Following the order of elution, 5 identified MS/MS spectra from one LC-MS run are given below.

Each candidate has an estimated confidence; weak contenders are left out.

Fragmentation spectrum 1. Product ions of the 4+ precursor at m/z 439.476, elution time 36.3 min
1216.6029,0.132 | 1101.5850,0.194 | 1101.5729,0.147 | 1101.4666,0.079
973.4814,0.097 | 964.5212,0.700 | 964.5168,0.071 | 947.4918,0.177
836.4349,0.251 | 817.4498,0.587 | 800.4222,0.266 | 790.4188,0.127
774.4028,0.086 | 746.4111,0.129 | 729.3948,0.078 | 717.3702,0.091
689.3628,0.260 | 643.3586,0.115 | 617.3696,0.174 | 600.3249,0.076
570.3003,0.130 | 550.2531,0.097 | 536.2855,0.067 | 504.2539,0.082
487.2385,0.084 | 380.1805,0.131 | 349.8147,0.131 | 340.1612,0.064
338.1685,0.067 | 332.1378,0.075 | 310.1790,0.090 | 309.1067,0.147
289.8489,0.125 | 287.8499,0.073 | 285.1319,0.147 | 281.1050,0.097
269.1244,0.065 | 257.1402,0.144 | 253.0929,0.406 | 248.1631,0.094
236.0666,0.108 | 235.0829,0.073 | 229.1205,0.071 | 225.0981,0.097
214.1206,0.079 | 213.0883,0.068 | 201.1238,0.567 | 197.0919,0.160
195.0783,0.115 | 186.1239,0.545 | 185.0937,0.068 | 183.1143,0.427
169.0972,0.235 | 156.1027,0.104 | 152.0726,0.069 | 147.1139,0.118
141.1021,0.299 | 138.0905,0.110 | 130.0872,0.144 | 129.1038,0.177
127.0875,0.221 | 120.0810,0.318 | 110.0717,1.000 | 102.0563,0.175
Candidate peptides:
1. NVEVPDHFAERVNTK	0.99
Fragment ions:
1216.6029,0.132 [y10] | 1101.5850,0.194 [y9] | 1101.5729,0.147 [?] | 1101.4666,0.079 [?]
973.4814,0.097 [?] | 964.5212,0.700 [y8] | 964.5168,0.071 [?] | 947.4918,0.177 [y8-NH3]
836.4349,0.251 [?] | 817.4498,0.587 [y7] | 800.4222,0.266 [y7-NH3] | 790.4188,0.127 [?]
774.4028,0.086 [?] | 746.4111,0.129 [y6] | 729.3948,0.078 [y6-NH3] | 717.3702,0.091 [?]
689.3628,0.260 [?] | 643.3586,0.115 [?] | 617.3696,0.174 [y5] | 600.3249,0.076 [?]
570.3003,0.130 [?] | 550.2531,0.097 [?] | 536.2855,0.067 [?] | 504.2539,0.082 [internal FAER]
487.2385,0.084 [?] | 380.1805,0.131 [?] | 349.8147,0.131 [?] | 340.1612,0.064 [?]
338.1685,0.067 [?] | 332.1378,0.075 [?] | 310.1790,0.090 [?] | 309.1067,0.147 [?]
289.8489,0.125 [?] | 287.8499,0.073 [?] | 285.1319,0.147 [?] | 281.1050,0.097 [?]
269.1244,0.065 [?] | 257.1402,0.144 [?] | 253.0929,0.406 [internal DH] | 248.1631,0.094 [y2]
236.0666,0.108 [?] | 235.0829,0.073 [?] | 229.1205,0.071 [internal VE] | 225.0981,0.097 [internal DH-CO]
214.1206,0.079 [b2] | 213.0883,0.068 [internal PD] | 201.1238,0.567 [internal VE-CO] | 197.0919,0.160 [b2-NH3]
195.0783,0.115 [?] | 186.1239,0.545 [a2] | 185.0937,0.068 [internal PD-CO] | 183.1143,0.427 [?]
169.0972,0.235 [?] | 156.1027,0.104 [?] | 152.0726,0.069 [?] | 147.1139,0.118 [y1]
141.1021,0.299 [?] | 138.0905,0.110 [?] | 130.0872,0.144 [y1-NH3] | 129.1038,0.177 [y1-H2O]
127.0875,0.221 [?] | 120.0810,0.318 [immonium F] | 110.0717,1.000 [immonium H] | 102.0563,0.175 [immonium E]

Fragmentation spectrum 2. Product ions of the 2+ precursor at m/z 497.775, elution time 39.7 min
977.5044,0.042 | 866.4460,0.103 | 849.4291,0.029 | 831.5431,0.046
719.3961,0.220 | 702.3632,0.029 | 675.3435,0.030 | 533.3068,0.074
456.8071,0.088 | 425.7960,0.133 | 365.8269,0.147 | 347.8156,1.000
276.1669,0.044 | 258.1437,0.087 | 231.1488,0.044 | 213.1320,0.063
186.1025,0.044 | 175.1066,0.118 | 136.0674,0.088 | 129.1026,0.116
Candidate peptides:
1. KFWTGLSR	0.90
Fragment ions:
977.5044,0.042 [?] | 866.4460,0.103 [y7] | 849.4291,0.029 [y7-NH3] | 831.5431,0.046 [?]
719.3961,0.220 [y6] | 702.3632,0.029 [y6-NH3] | 675.3435,0.030 [?] | 533.3068,0.074 [y5]
456.8071,0.088 [?] | 425.7960,0.133 [?] | 365.8269,0.147 [?] | 347.8156,1.000 [?]
276.1669,0.044 [b2] | 258.1437,0.087 [?] | 231.1488,0.044 [?] | 213.1320,0.063 [?]
186.1025,0.044 [?] | 175.1066,0.118 [?] | 136.0674,0.088 [?] | 129.1026,0.116 [?]

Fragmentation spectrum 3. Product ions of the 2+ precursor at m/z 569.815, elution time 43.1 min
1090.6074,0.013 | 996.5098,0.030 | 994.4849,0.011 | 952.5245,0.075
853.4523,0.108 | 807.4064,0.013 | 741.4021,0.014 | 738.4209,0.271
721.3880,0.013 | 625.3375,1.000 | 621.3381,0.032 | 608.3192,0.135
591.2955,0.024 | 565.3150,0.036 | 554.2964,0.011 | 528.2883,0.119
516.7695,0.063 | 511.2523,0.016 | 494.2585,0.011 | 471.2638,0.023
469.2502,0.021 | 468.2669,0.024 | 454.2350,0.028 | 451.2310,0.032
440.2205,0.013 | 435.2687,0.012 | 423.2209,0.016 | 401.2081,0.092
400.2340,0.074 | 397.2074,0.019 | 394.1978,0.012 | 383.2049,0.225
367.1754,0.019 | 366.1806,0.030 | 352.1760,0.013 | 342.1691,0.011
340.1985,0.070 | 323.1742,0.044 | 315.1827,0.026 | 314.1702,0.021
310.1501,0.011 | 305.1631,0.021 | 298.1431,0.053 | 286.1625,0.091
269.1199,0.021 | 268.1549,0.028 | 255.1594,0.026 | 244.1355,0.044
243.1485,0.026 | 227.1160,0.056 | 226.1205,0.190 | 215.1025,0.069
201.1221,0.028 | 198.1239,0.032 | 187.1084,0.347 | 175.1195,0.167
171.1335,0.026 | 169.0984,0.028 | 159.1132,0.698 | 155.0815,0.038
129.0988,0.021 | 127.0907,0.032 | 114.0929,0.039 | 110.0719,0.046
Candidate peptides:
1. SVVDIPGAPQR	0.99
Fragment ions:
1090.6074,0.013 [?] | 996.5098,0.030 [?] | 994.4849,0.011 [?] | 952.5245,0.075 [y9]
853.4523,0.108 [y8] | 807.4064,0.013 [?] | 741.4021,0.014 [?] | 738.4209,0.271 [y7]
721.3880,0.013 [b8-H2O] | 625.3375,1.000 [y6] | 621.3381,0.032 [?] | 608.3192,0.135 [y6-NH3]
591.2955,0.024 [?] | 565.3150,0.036 [?] | 554.2964,0.011 [?] | 528.2883,0.119 [y5]
516.7695,0.063 [?] | 511.2523,0.016 [y5-NH3] | 494.2585,0.011 [?] | 471.2638,0.023 [y4]
469.2502,0.021 [?] | 468.2669,0.024 [?] | 454.2350,0.028 [y4-NH3] | 451.2310,0.032 [internal PGAPQ]
440.2205,0.013 [?] | 435.2687,0.012 [?] | 423.2209,0.016 [?] | 401.2081,0.092 [b4]
400.2340,0.074 [y3] | 397.2074,0.019 [?] | 394.1978,0.012 [?] | 383.2049,0.225 [y3-NH3]
367.1754,0.019 [?] | 366.1806,0.030 [?] | 352.1760,0.013 [?] | 342.1691,0.011 [?]
340.1985,0.070 [?] | 323.1742,0.044 [internal PGAP] | 315.1827,0.026 [?] | 314.1702,0.021 [internal VVD]
310.1501,0.011 [?] | 305.1631,0.021 [?] | 298.1431,0.053 [?] | 286.1625,0.091 [?]
269.1199,0.021 [?] | 268.1549,0.028 [?] | 255.1594,0.026 [?] | 244.1355,0.044 [?]
243.1485,0.026 [?] | 227.1160,0.056 [?] | 226.1205,0.190 [internal PQ] | 215.1025,0.069 [internal VD]
201.1221,0.028 [?] | 198.1239,0.032 [internal PQ-CO] | 187.1084,0.347 [b2] | 175.1195,0.167 [y1]
171.1335,0.026 [?] | 169.0984,0.028 [b2-H2O] | 159.1132,0.698 [a2] | 155.0815,0.038 [internal PG]
129.0988,0.021 [?] | 127.0907,0.032 [?] | 114.0929,0.039 [?] | 110.0719,0.046 [?]

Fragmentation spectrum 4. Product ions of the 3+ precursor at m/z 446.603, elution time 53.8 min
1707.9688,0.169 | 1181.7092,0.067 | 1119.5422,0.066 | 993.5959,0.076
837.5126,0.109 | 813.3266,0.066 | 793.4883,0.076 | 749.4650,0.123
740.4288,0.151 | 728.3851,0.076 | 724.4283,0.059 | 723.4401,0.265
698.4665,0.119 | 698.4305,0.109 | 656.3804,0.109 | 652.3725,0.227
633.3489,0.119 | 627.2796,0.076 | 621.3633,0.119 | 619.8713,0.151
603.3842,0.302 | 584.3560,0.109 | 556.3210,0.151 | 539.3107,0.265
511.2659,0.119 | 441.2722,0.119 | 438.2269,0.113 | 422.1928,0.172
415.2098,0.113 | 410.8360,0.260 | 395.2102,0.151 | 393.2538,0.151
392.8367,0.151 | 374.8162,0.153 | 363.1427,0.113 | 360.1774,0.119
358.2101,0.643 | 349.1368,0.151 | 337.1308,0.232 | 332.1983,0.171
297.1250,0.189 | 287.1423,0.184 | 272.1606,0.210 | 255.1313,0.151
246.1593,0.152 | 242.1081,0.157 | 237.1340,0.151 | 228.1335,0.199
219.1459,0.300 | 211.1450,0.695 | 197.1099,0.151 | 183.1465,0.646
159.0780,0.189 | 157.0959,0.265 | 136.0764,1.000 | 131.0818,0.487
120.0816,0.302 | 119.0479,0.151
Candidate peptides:
1. VGAGSLLAIGRAPR	0.90
Fragment ions:
1707.9688,0.169 [?] | 1181.7092,0.067 [y12] | 1119.5422,0.066 [?] | 993.5959,0.076 [?]
837.5126,0.109 [?] | 813.3266,0.066 [?] | 793.4883,0.076 [?] | 749.4650,0.123 [?]
740.4288,0.151 [?] | 728.3851,0.076 [?] | 724.4283,0.059 [?] | 723.4401,0.265 [y7-NH3]
698.4665,0.119 [?] | 698.4305,0.109 [?] | 656.3804,0.109 [?] | 652.3725,0.227 [?]
633.3489,0.119 [?] | 627.2796,0.076 [?] | 621.3633,0.119 [?] | 619.8713,0.151 [y13 2+]
603.3842,0.302 [?] | 584.3560,0.109 [?] | 556.3210,0.151 [y5] | 539.3107,0.265 [y5-NH3]
511.2659,0.119 [?] | 441.2722,0.119 [?] | 438.2269,0.113 [?] | 422.1928,0.172 [?]
415.2098,0.113 [?] | 410.8360,0.260 [?] | 395.2102,0.151 [?] | 393.2538,0.151 [?]
392.8367,0.151 [?] | 374.8162,0.153 [?] | 363.1427,0.113 [?] | 360.1774,0.119 [?]
358.2101,0.643 [?] | 349.1368,0.151 [?] | 337.1308,0.232 [?] | 332.1983,0.171 [?]
297.1250,0.189 [?] | 287.1423,0.184 [?] | 272.1606,0.210 [?] | 255.1313,0.151 [?]
246.1593,0.152 [?] | 242.1081,0.157 [?] | 237.1340,0.151 [?] | 228.1335,0.199 [b3]
219.1459,0.300 [?] | 211.1450,0.695 [?] | 197.1099,0.151 [?] | 183.1465,0.646 [?]
159.0780,0.189 [?] | 157.0959,0.265 [b2] | 136.0764,1.000 [?] | 131.0818,0.487 [?]
120.0816,0.302 [?] | 119.0479,0.151 [?]

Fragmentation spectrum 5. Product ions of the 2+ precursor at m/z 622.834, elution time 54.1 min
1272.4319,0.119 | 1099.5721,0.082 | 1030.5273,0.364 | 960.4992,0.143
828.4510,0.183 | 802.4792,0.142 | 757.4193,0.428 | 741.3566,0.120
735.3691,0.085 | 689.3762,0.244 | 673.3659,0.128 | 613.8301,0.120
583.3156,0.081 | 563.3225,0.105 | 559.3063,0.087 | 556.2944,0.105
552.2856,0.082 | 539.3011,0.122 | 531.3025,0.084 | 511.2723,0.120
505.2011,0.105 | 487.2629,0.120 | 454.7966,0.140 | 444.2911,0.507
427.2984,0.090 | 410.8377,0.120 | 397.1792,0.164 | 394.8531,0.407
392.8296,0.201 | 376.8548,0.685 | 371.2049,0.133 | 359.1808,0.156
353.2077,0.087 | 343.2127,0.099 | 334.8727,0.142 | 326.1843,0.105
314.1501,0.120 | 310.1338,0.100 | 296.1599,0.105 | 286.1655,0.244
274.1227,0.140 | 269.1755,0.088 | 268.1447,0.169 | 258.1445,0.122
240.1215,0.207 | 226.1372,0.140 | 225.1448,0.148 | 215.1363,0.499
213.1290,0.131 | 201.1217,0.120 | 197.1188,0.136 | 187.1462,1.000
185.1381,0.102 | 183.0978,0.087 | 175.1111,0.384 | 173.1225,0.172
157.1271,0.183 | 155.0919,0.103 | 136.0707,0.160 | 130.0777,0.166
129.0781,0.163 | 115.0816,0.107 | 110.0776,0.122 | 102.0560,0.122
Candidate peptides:
1. TIAMAPTDGLVR	0.90
Fragment ions:
1272.4319,0.119 [?] | 1099.5721,0.082 [?] | 1030.5273,0.364 [y10] | 960.4992,0.143 [?]
828.4510,0.183 [y8] | 802.4792,0.142 [?] | 757.4193,0.428 [y7] | 741.3566,0.120 [?]
735.3691,0.085 [?] | 689.3762,0.244 [?] | 673.3659,0.128 [?] | 613.8301,0.120 [prec-H2O 2+]
583.3156,0.081 [?] | 563.3225,0.105 [?] | 559.3063,0.087 [y5] | 556.2944,0.105 [?]
552.2856,0.082 [?] | 539.3011,0.122 [?] | 531.3025,0.084 [?] | 511.2723,0.120 [?]
505.2011,0.105 [?] | 487.2629,0.120 [?] | 454.7966,0.140 [?] | 444.2911,0.507 [y4]
427.2984,0.090 [?] | 410.8377,0.120 [?] | 397.1792,0.164 [?] | 394.8531,0.407 [?]
392.8296,0.201 [?] | 376.8548,0.685 [?] | 371.2049,0.133 [?] | 359.1808,0.156 [?]
353.2077,0.087 [?] | 343.2127,0.099 [?] | 334.8727,0.142 [?] | 326.1843,0.105 [?]
314.1501,0.120 [?] | 310.1338,0.100 [?] | 296.1599,0.105 [?] | 286.1655,0.244 [?]
274.1227,0.140 [?] | 269.1755,0.088 [?] | 268.1447,0.169 [?] | 258.1445,0.122 [?]
240.1215,0.207 [?] | 226.1372,0.140 [?] | 225.1448,0.148 [?] | 215.1363,0.499 [b2]
213.1290,0.131 [?] | 201.1217,0.120 [?] | 197.1188,0.136 [?] | 187.1462,1.000 [a2]
185.1381,0.102 [?] | 183.0978,0.087 [?] | 175.1111,0.384 [?] | 173.1225,0.172 [?]
157.1271,0.183 [?] | 155.0919,0.103 [?] | 136.0707,0.160 [?] | 130.0777,0.166 [?]
129.0781,0.163 [?] | 115.0816,0.107 [?] | 110.0776,0.122 [?] | 102.0560,0.122 [?]

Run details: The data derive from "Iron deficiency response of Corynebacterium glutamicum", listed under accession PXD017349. Species: Corynebacterium glutamicum ATCC 13032. Cells disrupted by bead beating; soluble proteins digested in solution with trypsin; ultrafiltered through a 10 kDa filter; nanoLC-MS/MS shotgun (DDA) and SWATH-MS on a TripleTOF 6600. Proteins were proteolysed with trypsin. Instrument for these spectra: TripleTOF 6600.